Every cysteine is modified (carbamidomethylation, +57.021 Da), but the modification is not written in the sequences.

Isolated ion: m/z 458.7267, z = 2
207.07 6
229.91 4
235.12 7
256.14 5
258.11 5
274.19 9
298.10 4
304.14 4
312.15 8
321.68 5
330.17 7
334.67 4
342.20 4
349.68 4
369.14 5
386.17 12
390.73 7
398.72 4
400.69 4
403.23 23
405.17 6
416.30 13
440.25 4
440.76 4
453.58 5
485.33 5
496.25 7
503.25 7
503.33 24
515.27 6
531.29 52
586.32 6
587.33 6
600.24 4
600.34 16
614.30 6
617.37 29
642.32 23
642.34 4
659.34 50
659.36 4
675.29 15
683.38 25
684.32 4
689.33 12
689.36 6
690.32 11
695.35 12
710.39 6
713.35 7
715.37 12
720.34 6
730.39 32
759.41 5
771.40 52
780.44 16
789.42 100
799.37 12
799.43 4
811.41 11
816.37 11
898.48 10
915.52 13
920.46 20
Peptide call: DAAQQEVR
How sure: secure, 99%
Matched intensity: 28%
Bonds covered: 5 of 7
Source protein: Methyl-accepting chemotaxis protein (CCNA_03247, A0A0H3CEE6)
Peaks accounted for:
207.07 6 ?
229.91 4 ?
235.12 7 ?
256.14 5 ?
258.11 5 b3
274.19 9 y2
298.10 4 ?
304.14 4 ?
312.15 8 ?
321.68 5 ?
330.17 7 y5^2
334.67 4 ?
342.20 4 ?
349.68 4 ?
369.14 5 b4-NH3
386.17 12 b4
390.73 7 ?
398.72 4 ?
400.69 4 ?
403.23 23 y3
405.17 6 ?
416.30 13 ?
440.25 4 ?
440.76 4 ?
453.58 5 ?
485.33 5 ?
496.25 7 ?
503.25 7 ?
503.33 24 ?
515.27 6 ?
531.29 52 y4
586.32 6 ?
587.33 6 ?
600.24 4 ?
600.34 16 ?
614.30 6 ?
617.37 29 ?
642.32 23 y5-NH3
642.34 4 ?
659.34 50 y5
659.36 4 ?
675.29 15 ?
683.38 25 ?
684.32 4 ?
689.33 12 ?
689.36 6 ?
690.32 11 ?
695.35 12 ?
710.39 6 ?
713.35 7 y6-NH3
715.37 12 ?
720.34 6 ?
730.39 32 y6
759.41 5 ?
771.40 52 ?
780.44 16 ?
789.42 100 ?
799.37 12 ?
799.43 4 ?
811.41 11 ?
816.37 11 ?
898.48 10 ?
915.52 13 ?
920.46 20 ?

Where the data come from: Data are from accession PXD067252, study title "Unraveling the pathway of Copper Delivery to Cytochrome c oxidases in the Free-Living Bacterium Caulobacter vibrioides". The sample comes from Caulobacter vibrioides NA1000. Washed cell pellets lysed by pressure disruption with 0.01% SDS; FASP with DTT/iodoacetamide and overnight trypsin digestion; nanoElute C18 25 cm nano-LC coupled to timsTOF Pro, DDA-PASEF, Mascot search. Recorded for this sample: strain: NA1000; material: whole cells. Digestion of the proteins employed trypsin. Acquisition was done on timsTOF Pro.